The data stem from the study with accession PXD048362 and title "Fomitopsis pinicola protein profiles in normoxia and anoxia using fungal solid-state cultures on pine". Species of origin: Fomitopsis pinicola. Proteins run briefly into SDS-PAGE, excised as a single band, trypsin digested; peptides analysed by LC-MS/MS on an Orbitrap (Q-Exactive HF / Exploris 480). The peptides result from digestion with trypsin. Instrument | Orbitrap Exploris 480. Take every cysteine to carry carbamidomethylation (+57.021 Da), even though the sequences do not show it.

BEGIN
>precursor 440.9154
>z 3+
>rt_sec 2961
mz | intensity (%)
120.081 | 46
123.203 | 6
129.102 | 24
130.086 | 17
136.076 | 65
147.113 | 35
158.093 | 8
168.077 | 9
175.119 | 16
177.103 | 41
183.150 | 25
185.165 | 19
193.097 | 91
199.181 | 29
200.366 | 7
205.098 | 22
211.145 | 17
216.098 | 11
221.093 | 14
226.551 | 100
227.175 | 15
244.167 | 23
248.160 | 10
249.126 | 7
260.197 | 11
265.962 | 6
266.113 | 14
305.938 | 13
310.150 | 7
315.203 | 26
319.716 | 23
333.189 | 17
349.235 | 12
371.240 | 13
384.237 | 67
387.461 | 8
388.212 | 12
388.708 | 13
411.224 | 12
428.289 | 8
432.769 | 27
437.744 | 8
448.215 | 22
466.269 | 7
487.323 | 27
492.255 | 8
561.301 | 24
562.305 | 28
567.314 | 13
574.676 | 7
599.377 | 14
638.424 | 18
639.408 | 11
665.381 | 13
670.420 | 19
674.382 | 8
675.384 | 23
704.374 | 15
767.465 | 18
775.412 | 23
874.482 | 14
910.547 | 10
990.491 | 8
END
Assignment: GYLLVAHTAFTK - 0.99
Mods: none; Elemental formula: C63H97N15O16; Precursor mass error: +0.5 ppm; Protein match: Glycogen debranching enzyme (FOMPIDRAFT_128035, S8FR05); Location: 762-773; Residues the ladder does not order: G1-Y2, A9-F10
Peaks accounted for: {"193.097": "a2", "136.076": "Imm-Y", "120.081": "Imm-F", "147.113": "y1", "129.102": "y1-H2O", "775.412": "y7", "130.086": "y1-NH3", "704.374": "y6", "221.093": "b2", "874.482": "y8", "567.314": "y5", "388.212": "y7²⁺", "248.160": "y2", "437.744": "y8²⁺", "466.269": "y4", "310.150": "internal-AHT"}
Apparently also in the isolation window: GFLLDSAR/2 at m/z 439.74, with y1 175.119, b2 205.098, y3 333.189, y4 448.215, y5 561.301, y6 674.382